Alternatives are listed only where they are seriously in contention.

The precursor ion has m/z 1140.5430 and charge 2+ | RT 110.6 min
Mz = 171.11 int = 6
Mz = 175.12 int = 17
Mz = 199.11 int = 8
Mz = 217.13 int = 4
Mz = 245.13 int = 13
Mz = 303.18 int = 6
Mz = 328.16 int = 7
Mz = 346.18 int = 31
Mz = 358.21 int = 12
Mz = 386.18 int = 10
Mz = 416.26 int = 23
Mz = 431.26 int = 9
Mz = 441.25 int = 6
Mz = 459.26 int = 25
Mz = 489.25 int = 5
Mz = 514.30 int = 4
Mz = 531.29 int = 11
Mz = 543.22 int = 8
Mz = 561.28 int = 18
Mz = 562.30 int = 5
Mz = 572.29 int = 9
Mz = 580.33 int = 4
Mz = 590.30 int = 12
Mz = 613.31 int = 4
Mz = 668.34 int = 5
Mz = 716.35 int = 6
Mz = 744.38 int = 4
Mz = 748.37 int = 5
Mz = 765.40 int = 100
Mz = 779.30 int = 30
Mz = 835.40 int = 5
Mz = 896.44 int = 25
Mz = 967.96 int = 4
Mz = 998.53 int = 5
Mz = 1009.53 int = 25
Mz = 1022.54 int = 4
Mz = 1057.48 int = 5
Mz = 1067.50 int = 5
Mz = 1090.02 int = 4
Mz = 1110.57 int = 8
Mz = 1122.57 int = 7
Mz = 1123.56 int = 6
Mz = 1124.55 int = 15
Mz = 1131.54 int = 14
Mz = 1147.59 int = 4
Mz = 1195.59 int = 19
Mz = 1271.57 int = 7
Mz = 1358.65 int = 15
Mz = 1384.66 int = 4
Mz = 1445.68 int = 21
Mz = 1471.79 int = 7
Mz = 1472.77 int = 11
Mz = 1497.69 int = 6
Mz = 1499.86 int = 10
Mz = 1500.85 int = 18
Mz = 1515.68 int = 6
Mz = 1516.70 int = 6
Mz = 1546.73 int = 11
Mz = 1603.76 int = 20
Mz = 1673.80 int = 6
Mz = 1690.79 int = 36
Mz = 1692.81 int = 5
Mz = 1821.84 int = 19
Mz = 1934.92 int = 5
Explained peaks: 175.12 (y1 +R) | 303.18 (y2 +Q) | 416.26 (y3 +L) | 531.29 (y4 +D) | 668.34 (y5 +H) | 765.40 (y6 +P) | 896.44 (y7 +M) | 1009.53 (y8 +L) | 1124.55 (y9 +D) | 1195.59 (y10 +A) | 1358.65 (y11 +Y) | 1445.68 (y12 +S) | 1546.73 (y13 +T) | 1603.76 (y14 +G) | 1690.79 (y15 +S) | 1821.84 (y16 +M) | 1934.92 (y17 +L) | 967.96 (y17++) | 1090.02 (y19++ +PF) | 199.11 (b2 +TP) | 346.18 (b3 +F) | 459.26 (b4 +L) | 590.30 (b5 +M) | 835.40 (b8 +SGT) | 1271.57 (b12) | 1384.66 (b13 +L) | 1515.68 (b14 +M) | 748.37 (y6-NH3) | 328.16 (b3-H2O) | 441.25 (b4-H2O) | 572.29 (b5-H2O) | 716.35 (b7-H2O) | 1497.69 (b14-H2O) | 171.11 (a2) | 431.26 (a4) | 1131.54 (precursor-H2O++) | 217.13 (int PF-CO) | 245.13 (int PF) | 358.21 (int PFL) | 489.25 (int PFLM)
Call: TPFLMSGTSYADLMPHDLQR - almost certain, 99%
Mods: none
Calculated mass: 2279.0715 Da
Intensity explained: 75%
Backbone bonds with an ion: 19 of 19
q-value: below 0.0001
Neutral mass: 2279.071 Da

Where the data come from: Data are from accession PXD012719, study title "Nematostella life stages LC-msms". Species of origin: Nematostella vectensis. The study compares proteomes, especially toxin abundances, across life stages of the sea anemone Nematostella vectensis. Unfertilized eggs (4 replicates) were re-run separately from other stages to avoid carry-over of abundant adult toxins, and one adult female sample was re-run for comparability with the earlier dataset. Digested with trypsin. Instrument: Q Exactive, HCD.